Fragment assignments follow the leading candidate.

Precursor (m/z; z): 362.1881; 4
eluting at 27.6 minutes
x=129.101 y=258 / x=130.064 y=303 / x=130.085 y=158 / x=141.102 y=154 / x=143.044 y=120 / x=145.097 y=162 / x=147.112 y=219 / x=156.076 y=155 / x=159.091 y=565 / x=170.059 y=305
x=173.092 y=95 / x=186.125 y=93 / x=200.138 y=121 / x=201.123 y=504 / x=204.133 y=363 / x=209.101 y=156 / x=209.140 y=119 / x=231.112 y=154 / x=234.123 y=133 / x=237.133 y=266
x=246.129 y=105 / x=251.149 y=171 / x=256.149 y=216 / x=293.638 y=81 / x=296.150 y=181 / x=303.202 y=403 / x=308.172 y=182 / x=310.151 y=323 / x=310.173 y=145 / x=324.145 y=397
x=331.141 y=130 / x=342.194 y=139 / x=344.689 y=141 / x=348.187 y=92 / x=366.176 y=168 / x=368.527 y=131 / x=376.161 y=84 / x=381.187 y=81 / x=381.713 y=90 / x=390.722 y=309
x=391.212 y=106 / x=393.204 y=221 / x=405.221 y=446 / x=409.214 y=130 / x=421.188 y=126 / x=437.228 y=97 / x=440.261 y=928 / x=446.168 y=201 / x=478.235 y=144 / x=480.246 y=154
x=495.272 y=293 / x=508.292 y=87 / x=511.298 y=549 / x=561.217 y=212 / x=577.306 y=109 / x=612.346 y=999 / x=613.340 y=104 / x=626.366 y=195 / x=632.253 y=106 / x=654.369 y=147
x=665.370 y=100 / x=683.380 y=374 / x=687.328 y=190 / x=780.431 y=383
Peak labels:
y1 +K 147.112
y2 +G 204.133
y3 +V 303.202
y4 +H 440.261
y5 +A 511.298
y5++ 256.149
y6 +T 612.346
y7 +A 683.380
y7++ 342.194
y8 +P 780.431
y8++ 390.722
y10+++ +HW 368.527
y1-H2O 129.101
y1-NH3 130.085
y2-H2O 186.125
y7-H2O 665.370
y8-H2O++ 381.713
internal-AT-CO 145.097
internal-AT 173.092
internal-AH 209.101
internal-HV-CO 209.140
internal-HV 237.133
internal-IH 251.149
internal-HW-CO 296.150
internal-AHV 308.172
internal-TAH 310.151
internal-HW 324.145
internal-DIH 366.176
internal-ATAH 381.187
internal-IHW 437.228
internal-PATAHV 577.306
W immonium 159.091
Leading candidate: NDIHWPATAHVGK
Probability correct: 0.99
PTMs: none
Monoisotopic mass: 1444.7211 Da
Matched intensity: 61%
Backbone bonds with an ion: 9 of 12
Taxon: Drosophila melanogaster

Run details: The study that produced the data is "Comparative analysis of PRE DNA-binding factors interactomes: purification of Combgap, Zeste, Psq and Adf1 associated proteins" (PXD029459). Sample source (organism): Drosophila melanogaster. Protein cleavage by trypsin. Data were collected on Orbitrap Fusion Lumos.